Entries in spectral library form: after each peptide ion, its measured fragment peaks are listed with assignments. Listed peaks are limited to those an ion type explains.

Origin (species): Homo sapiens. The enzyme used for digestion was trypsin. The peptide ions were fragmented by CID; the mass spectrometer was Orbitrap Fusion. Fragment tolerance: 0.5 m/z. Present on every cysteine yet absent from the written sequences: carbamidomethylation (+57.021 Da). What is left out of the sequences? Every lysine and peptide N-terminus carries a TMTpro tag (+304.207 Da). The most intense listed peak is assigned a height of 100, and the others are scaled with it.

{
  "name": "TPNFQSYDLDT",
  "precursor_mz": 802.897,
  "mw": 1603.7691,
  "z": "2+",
  "mass_to_charge": [406.24, 617.36, 713.31, 764.38, 794.10, 892.53, 970.48, 971.51, 1142.59, 1199.62, 1257.59],
  "y": [13, 6, 7, 7, 100, 14, 39, 49, 14, 10, 8],
  "assignment": ["b1+", "b3+", "y6+", "b4+", "precursor-H2O++", "b5+", "y8-H2O+", "y8-NH3+", "b7+", "y10+", "b8+"]
}
Reliability: near certain

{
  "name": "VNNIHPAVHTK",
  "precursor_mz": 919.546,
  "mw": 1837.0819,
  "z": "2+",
  "mass_to_charge": [451.27, 552.32, 632.43, 689.43, 690.41, 745.46, 788.50, 882.54, 883.47, 910.38, 956.56, 957.55, 1050.62, 1075.69, 1093.71, 1132.70, 1149.72, 1286.79, 1287.70, 1434.79],
  "y": [18, 25, 21, 33, 13, 40, 14, 88, 36, 40, 100, 36, 15, 14, 33, 10, 20, 15, 11, 12],
  "assignment": ["y1+", "y2+", "b3+", "y3+", "y3+ isotope", "b4+", "y4+", "b5+", "b5+ isotope", "precursor-H2O++", "y6+", "y6+ isotope", "b7+", "y7-H2O+", "y7+", "b8-NH3+", "b8+", "b9+", "b9+ isotope", "y10+"]
}
Reliability: near certain